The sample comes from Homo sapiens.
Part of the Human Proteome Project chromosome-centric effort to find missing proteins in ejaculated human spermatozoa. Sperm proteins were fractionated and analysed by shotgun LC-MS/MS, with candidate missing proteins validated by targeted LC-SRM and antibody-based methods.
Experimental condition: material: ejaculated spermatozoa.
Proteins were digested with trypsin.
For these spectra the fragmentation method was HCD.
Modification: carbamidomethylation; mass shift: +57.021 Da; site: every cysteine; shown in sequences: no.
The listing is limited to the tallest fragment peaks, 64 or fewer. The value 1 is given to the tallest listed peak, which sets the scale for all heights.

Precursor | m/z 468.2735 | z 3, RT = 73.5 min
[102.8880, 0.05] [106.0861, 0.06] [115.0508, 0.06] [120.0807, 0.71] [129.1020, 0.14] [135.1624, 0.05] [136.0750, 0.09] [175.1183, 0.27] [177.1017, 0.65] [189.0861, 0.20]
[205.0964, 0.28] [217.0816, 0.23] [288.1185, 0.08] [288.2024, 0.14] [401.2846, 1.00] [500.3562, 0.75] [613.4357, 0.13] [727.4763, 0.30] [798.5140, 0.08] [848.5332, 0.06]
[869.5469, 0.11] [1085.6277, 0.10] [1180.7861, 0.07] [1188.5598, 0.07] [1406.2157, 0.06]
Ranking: {"GFISEAANLVLLR": "firm, 99%"}
PTMs: none
Formula: C64H107N17O18
Calculated mass: 1401.7980 Da
Bonds covered: 10 of 12
Source protein: Ciliogenesis-associated TTC17-interacting protein (CATIP, Q7Z7H3)
Organism: Homo sapiens
Order not shown by the fragments: G1-F2, S4-E5
Marked peaks:
- y3, 401.2846
- y4, 500.3562
- immonium F, 120.0807
- a2, 177.1017
- y6, 727.4763
- b2, 205.0964
- y1, 175.1183
- int SE, 217.0816
- int SE-CO, 189.0861
- y2, 288.2024
- y5, 613.4357
- y8, 869.5469
- y10, 1085.6277
- int SEA, 288.1185
- y7, 798.5140